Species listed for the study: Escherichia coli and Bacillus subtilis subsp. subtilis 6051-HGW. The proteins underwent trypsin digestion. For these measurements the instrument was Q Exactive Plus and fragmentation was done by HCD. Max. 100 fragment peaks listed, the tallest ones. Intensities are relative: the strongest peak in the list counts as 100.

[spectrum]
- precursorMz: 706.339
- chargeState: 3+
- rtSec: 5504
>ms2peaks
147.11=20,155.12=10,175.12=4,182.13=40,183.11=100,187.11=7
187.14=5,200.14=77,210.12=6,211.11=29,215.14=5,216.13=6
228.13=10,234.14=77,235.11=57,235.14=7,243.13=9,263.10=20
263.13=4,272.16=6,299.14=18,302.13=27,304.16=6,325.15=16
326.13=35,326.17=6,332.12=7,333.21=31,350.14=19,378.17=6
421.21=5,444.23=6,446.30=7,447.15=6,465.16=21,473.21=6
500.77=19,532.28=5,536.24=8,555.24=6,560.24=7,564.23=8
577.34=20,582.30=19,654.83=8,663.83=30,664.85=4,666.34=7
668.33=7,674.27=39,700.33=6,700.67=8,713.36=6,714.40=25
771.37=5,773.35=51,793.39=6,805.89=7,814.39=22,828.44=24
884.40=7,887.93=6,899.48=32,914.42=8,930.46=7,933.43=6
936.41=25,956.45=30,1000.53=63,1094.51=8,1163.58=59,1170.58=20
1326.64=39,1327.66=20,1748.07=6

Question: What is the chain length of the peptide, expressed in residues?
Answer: 18 residues long.

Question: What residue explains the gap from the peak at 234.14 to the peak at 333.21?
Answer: The match is valine (V): gap 99.07, residue mass 99.07.

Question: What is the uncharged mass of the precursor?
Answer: 2115.995 Da, from (m/z − 1.00728) × 3.

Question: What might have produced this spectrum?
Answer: QVDFSDVYYTANHMIVSK 99%

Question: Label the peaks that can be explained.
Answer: 147.11 -> y1 | 187.11 -> internal-VS | 200.14 -> a2 | 210.12 -> b2-H2O | 211.11 -> b2-NH3 | 215.14 -> y4-NH3^2 | 216.13 -> y2-H2O | 228.13 -> b2 | 234.14 -> y2 | 235.11 -> internal-FS | 263.10 -> internal-DF | 302.13 -> internal-SDV | 325.15 -> b3-H2O | 326.13 -> b3-NH3 | 332.12 -> internal-DFS-H2O | 333.21 -> y3 | 350.14 -> internal-DFS | 378.17 -> internal-DVY | 446.30 -> y4 | 465.16 -> internal-DFSD | 473.21 -> b4-NH3 | 500.77 -> y9^2 | 560.24 -> b5-NH3 | 577.34 -> y5 | 582.30 -> y10^2 | 654.83 -> y11-H2O^2 | 663.83 -> y11^2 | 674.27 -> b6-H2O | 700.33 -> precursor-H2O^3 | 700.67 -> precursor-NH3^3 | 713.36 -> y12^2 | 714.40 -> y6 | 773.35 -> b7-H2O | 805.89 -> y14-NH3^2 | 814.39 -> y14^2 | 828.44 -> y7 | 884.40 -> b15-NH3^2 | 887.93 -> y15^2 | 899.48 -> y8 | 933.43 -> b16-H2O^2 | 936.41 -> b8-H2O | 1000.53 -> y9 | 1163.58 -> y10 | 1326.64 -> y11

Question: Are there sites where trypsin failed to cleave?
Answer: No missed cleavages.

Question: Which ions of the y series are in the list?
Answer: y1, y2, y3, y4, y5, y6, y7, y8, y9, y10, y11, y12, y14 and y15.